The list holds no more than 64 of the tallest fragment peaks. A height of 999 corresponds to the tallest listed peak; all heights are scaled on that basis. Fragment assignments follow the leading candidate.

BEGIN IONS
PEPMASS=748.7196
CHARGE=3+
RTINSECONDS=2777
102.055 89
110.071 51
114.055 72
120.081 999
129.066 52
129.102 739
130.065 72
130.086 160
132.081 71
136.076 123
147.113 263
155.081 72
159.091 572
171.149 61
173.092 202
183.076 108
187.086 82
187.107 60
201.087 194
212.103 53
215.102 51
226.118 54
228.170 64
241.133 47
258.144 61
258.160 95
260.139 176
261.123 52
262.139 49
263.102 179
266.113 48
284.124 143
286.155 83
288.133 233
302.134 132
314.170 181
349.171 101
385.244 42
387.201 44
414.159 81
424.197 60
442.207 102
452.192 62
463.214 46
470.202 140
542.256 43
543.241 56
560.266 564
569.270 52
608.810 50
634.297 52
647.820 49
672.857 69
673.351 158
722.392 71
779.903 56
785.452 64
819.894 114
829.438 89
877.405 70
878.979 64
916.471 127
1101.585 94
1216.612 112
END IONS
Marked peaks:
y1 +K	147.113
y2 +D	262.139
y3 +S	349.171
y4 +N	463.214
y5 +P	560.266
y6 +L	673.351
y9 +GSV	916.471
y11 +GK	1101.585
y12 +N(+0.98)	1216.612
y12²⁺	608.810
y13²⁺ +K	672.857
y14²⁺ +V	722.392
y15²⁺ +D	779.903
y16²⁺ +V	829.438
y17²⁺ +V	878.979
b2 +EA	201.087
b3 +T	302.134
y1-H2O	129.102
y1-NH3	130.086
y5-H2O	542.256
y5-NH3	543.241
b2-H2O	183.076
b3-H2O	284.124
b4-H2O	470.202
b5-H2O	569.270
a1	102.055
a2	173.092
int SV	187.107
int PN	212.103
int VD	215.102
int VK	228.170
int WV-CO	258.160
int TW-CO	260.139
int WV	286.155
int TW	288.133
int VVD	314.170
int TWV	387.201
int PNSD	414.159
Imm-W	159.091
What it could be:
  EATWVVDVKN(+0.98)GKGSVLPNSDK | 99%
Modifications: deamidation on N10 | Formula: C98H158N26O34 | Theoretical neutral mass: 2243.1434 Da | Protein match: Sterol carrier protein 2 (Scp2, P32020) | Organism: Mus musculus | Precursor neutral mass: 2243.137 Da

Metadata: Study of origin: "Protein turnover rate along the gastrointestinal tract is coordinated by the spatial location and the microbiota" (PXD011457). Sample origin: Mus musculus. Sample details: fraction: SAX fraction pH 3. Digestion of the proteins employed trypsin. Note that fragmentation was by HCD.